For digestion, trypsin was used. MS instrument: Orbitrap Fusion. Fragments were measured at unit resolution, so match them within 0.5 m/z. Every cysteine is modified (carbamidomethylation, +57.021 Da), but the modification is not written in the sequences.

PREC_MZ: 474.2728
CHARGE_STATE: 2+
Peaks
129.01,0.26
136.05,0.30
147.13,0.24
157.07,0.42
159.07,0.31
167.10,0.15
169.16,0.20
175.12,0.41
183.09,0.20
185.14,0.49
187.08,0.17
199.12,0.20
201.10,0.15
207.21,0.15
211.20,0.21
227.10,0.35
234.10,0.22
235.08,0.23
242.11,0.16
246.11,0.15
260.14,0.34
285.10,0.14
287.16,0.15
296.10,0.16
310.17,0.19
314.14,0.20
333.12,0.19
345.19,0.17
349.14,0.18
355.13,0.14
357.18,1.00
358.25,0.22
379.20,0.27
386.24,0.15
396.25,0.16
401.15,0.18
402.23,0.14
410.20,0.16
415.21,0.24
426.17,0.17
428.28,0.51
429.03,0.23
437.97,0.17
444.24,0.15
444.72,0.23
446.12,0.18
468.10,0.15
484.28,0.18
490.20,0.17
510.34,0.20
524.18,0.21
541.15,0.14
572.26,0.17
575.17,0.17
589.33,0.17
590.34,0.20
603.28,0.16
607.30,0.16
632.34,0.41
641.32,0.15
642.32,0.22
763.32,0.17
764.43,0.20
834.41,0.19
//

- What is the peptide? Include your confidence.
  LAMGFAPLK - high, 99%

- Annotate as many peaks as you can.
  147.13 is y1 | 157.07 is a2 | 167.10 is b2-H2O | 185.14 is b2 | 260.14 is y2 | 355.13 is b4-H2O | 357.18 is y3 | 358.25 is y3 iso1 | 428.28 is y4 | 632.34 is y6 | 763.32 is y7 | 834.41 is y8

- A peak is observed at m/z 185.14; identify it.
  The identity of the m/z 185.14 peak is b2: the first 2 residues (LA), charge 1+.

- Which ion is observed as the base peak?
  Peak at m/z 357.18, assigned y3: the last 3 residues (PLK), charge 1+.